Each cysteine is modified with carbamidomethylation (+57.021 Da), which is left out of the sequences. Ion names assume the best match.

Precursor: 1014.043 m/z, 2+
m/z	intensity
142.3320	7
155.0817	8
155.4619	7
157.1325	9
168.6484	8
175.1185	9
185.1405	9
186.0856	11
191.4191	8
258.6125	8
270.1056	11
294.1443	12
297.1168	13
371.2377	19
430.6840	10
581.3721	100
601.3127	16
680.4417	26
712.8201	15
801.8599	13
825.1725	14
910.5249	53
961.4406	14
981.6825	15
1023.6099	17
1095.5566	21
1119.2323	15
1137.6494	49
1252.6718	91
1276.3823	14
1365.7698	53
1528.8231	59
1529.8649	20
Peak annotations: 581.37: y5, 1252.67: y11, 1528.82: y13, 1365.77: y12, 910.52: y8, 1137.65: y10, 680.44: y6, 371.24: y3, 1023.61: y9, 186.09: internal GQ, 175.12: y1, 157.13: a2
Candidate: LAEGQYLDNLTEVPLPVR
How sure: 0.99
Mods: none; Monoisotopic mass: 2026.0735 Da; Matched intensity: 66%; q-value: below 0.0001; Residues whose order the peaks leave open: L1-Q5, T11-E12, P14-L15, P16-V17

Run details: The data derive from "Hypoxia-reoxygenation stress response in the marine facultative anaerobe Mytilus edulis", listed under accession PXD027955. This sample is of Mytilus edulis origin. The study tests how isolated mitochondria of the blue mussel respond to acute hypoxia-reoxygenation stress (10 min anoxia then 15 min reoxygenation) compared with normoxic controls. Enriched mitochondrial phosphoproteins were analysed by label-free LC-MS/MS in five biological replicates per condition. Recorded for this sample: material: digestive gland mitochondria; extract: phosphoprotein enrichment; treatment: normoxic control. The proteins had been digested by trypsin. Tandem mass spectra were obtained on Q Exactive.